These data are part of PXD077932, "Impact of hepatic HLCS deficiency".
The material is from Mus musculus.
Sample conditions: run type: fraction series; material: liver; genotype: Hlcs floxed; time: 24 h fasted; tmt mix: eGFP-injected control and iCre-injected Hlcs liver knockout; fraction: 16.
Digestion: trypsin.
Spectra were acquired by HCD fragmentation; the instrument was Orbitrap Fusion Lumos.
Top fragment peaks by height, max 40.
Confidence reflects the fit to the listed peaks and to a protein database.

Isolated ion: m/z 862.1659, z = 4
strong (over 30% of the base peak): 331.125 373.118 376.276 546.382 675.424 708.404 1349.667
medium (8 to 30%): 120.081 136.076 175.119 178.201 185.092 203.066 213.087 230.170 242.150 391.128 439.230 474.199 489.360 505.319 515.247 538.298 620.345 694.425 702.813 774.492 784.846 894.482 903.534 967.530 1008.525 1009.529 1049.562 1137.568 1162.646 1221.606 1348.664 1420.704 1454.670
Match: SSPSFSSLHYQDAGNYVC[Carbamidomethyl]ETALQEVEGLK[TMT6plex] 60%
Measured neutral mass: 3444.634 Da
Matched peaks: y1 +K[TMT6plex] 376.276, y2 +L 489.360, y3 +G 546.382, y4 +E 675.424, y5 +V 774.492, y6 +E 903.534, int. C[Carbamidomethyl]ET-H2O 373.118, int. C[Carbamidomethyl]ET 391.128, imm(F) 120.081, imm(Y) 136.076, whole tag 230.170